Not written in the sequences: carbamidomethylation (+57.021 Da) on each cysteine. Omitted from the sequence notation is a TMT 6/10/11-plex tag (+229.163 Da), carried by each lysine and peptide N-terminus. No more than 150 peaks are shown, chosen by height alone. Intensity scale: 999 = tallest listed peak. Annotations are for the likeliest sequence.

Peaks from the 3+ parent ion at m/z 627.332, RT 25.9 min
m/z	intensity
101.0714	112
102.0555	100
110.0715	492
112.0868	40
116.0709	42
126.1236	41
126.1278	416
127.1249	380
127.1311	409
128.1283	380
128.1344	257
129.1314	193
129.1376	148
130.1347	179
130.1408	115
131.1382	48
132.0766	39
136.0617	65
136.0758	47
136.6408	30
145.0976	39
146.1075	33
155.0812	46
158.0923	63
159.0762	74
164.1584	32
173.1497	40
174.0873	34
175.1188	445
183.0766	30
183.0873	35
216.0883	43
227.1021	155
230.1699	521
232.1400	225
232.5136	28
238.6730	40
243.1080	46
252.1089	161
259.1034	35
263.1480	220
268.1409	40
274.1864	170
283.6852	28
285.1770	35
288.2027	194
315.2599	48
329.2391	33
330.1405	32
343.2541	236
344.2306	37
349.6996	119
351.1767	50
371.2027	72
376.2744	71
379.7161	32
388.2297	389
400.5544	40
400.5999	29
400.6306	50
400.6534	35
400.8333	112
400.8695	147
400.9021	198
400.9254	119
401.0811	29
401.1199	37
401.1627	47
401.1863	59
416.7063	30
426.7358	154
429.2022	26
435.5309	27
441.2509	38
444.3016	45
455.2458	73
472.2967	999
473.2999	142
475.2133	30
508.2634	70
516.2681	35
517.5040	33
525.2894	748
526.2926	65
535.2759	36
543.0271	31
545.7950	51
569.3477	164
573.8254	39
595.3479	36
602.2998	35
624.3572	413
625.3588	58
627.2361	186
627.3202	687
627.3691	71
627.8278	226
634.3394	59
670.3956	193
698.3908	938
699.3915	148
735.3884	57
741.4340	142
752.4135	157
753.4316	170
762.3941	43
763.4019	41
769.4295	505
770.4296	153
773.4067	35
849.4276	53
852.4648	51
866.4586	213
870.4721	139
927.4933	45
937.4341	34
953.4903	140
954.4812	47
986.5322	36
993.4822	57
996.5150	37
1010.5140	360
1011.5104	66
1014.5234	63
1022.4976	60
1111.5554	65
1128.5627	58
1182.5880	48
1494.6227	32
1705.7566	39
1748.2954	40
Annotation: {"175.1188": "y1 +R", "274.1864": "y2 +V", "388.2297": "y3 +N", "525.2894": "y4 +H", "263.1480": "y4^2", "624.3572": "y5 +V", "752.4135": "y6 +Q", "866.4586": "y7 +N", "953.4903": "y8 +S", "1010.5140": "y9 +G", "1111.5554": "y10 +T", "1182.5880": "y11 +A", "343.2541": "b1 +I", "472.2967": "b2 +E", "569.3477": "b3 +P", "698.3908": "b4 +E", "769.4295": "b5 +A", "870.4721": "b6 +T", "927.4933": "b7 +G", "1014.5234": "b8 +S", "1128.5627": "b9 +N", "158.0923": "y1-NH3", "371.2027": "y3-NH3", "508.2634": "y4-NH3", "735.3884": "y6-NH3", "849.4276": "y7-NH3", "993.4822": "y9-NH3", "852.4648": "b6-H2O", "996.5150": "b8-H2O", "315.2599": "a1", "444.3016": "a2", "670.3956": "a4", "741.4340": "a5", "986.5322": "a8", "159.0762": "internal TG", "227.1021": "internal EP", "243.1080": "internal NQ", "252.1089": "internal HN", "259.1034": "internal GSN", "330.1405": "internal SNQ", "351.1767": "internal VHN", "101.0714": "Imm-Q", "102.0555": "Imm-E", "110.0715": "Imm-H", "112.0868": "Imm-R-NH3", "230.1699": "cleaved tag", "126.1236": "tag reporter", "126.1278": "tag reporter", "127.1249": "tag reporter", "127.1311": "tag reporter", "128.1283": "tag reporter", "128.1344": "tag reporter", "129.1314": "tag reporter", "129.1376": "tag reporter", "130.1347": "tag reporter", "130.1408": "tag reporter", "131.1382": "tag reporter", "473.2999": "b2 isotope", "526.2926": "y4 isotope", "625.3588": "y5 isotope", "699.3915": "b4 isotope", "770.4296": "b5 isotope", "1011.5104": "y9 isotope"}
Best match: IEPEATGSNQVHNVR
Conf.: 99%
Backbone bonds with an ion: 14 of 14
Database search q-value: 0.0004
Precursor neutral mass: 1878.974 Da

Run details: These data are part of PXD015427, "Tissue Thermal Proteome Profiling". The sample was obtained from Rattus norvegicus. Digestion of the proteins employed trypsin. Fragment spectra were generated by HCD and measured on Q Exactive.